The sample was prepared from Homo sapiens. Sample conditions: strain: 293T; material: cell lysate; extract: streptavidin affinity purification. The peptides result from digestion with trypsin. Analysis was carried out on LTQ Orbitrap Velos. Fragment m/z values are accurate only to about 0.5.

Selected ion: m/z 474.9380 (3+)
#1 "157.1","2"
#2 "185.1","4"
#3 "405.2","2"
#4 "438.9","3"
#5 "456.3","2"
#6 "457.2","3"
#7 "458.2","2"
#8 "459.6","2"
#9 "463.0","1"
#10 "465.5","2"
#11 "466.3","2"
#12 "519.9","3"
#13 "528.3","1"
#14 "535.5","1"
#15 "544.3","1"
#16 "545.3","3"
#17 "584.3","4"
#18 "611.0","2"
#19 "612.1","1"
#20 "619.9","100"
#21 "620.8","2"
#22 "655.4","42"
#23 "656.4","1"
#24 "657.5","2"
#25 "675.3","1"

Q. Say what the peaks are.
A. 519.9 (y8++); 584.3 (y9++ +E); 619.9 (y10++ +A); 655.4 (y11++ +A); 185.1 (b2 +LA); 157.1 (a2)

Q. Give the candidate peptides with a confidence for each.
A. LAAELNK[+8.0142]FMLEK[+8.0142], 99%